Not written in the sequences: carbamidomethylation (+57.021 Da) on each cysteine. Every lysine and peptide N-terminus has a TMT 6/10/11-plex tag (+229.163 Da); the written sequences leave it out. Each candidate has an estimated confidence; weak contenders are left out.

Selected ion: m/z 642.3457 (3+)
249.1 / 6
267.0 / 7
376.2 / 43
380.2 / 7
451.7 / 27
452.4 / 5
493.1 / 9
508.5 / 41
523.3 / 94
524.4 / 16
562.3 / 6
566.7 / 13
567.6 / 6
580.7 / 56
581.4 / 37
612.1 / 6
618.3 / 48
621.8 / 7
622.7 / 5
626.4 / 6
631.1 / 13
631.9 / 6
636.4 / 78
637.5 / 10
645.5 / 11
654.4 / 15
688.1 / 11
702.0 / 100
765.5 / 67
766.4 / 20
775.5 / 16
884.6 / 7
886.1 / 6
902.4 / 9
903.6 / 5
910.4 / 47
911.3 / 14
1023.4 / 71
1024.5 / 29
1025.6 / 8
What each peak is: y1 at 376.2, y2 at 523.3, y3 at 636.4, y4 at 765.5, y5 at 902.4, y5 2+ at 451.7, y6 2+ at 508.5, y8 2+ at 654.4, b3 at 618.3, b5 at 910.4, b6 at 1023.4, b7 2+ at 580.7, b9 2+ at 702.0, b10 2+ at 775.5, y5-H2O at 884.6, b8 2+ or y8-H2O 2+ at 645.5, y2 13C at 524.4, y3 13C at 637.5, y4 13C at 766.4, b5 13C at 911.3, b6 13C at 1024.5
Peptide candidates:
1. ICDYELHELFK, probability 99%
PTMs: only the fixed ones; Molecular formula: C83[13C]8H139N17[15N]2O24S; Theoretical neutral mass: 1924.0170 Da; Matched intensity: 83%; Backbone bonds with an ion: 7 of 10; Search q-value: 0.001; From protein: Plastin-3 (PLS3, P13797); Protein positions: 32-42; Organism: Homo sapiens

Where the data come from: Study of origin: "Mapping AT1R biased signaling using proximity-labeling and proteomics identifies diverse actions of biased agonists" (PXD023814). This sample is of Homo sapiens origin. Conditions of this sample: material: cells (streptavidin-enriched proximity-labeled proteins); genotype: doxycycline-inducible AT1R-APEX overexpression; extract: biotin-streptavidin enrichment; method: TMT multiplexed labeling, Orbitrap. The protease here was trypsin. Fragmentation technique: CID. Low-resolution MS/MS; allow 0.5 m/z on fragment masses.